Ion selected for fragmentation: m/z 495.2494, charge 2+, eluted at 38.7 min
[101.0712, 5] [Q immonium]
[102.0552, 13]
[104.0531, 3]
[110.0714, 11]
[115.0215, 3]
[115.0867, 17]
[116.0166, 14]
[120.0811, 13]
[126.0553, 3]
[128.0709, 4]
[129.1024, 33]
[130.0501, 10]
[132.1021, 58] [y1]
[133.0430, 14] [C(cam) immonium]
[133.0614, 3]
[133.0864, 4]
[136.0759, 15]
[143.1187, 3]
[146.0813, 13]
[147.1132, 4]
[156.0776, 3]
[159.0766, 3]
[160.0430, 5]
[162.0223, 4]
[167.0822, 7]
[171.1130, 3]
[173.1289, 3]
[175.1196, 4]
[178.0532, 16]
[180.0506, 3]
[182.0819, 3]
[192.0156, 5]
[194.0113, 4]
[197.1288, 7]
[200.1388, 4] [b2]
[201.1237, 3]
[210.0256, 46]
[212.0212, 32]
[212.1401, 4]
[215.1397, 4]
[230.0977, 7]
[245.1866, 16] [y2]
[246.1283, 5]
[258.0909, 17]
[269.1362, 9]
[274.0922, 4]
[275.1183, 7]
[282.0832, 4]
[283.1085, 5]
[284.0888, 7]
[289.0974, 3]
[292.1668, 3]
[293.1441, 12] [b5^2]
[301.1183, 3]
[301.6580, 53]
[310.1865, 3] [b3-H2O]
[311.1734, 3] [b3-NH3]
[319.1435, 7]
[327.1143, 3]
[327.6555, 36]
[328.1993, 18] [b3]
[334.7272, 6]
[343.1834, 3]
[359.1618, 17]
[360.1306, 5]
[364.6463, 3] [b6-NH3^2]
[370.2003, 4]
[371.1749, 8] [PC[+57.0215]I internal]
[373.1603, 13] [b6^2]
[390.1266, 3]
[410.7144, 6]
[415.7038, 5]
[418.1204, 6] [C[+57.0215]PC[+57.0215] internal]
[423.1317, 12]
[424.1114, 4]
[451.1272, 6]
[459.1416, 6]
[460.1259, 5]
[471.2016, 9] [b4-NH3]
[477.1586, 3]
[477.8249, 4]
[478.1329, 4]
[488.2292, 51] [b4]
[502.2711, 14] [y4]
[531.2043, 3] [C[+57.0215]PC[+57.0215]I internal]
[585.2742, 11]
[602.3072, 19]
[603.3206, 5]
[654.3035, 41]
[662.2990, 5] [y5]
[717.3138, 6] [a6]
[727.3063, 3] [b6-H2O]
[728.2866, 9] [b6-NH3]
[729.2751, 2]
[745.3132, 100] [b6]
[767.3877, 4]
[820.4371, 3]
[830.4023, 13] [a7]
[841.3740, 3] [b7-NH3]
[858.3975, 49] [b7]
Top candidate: KAQC[+57.0215]PC[+57.0215]IL [very strong]
Modifications: carbamidomethylation on C4 and carbamidomethylation on C6; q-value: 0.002; Protein match: Mucin-6 (MUC6, Q6W4X9); Residues: 718-725; Taxon: Homo sapiens; Observed mass: 988.484 Da; Residues the ladder does not order: K1-A2

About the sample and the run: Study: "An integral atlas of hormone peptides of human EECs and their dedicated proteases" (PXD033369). Organism of origin: Homo sapiens. Sample details: genotype: wild type. Digestion: none; peptides measured without protease treatment. Measurements were performed with Orbitrap Exploris 480 as the instrument.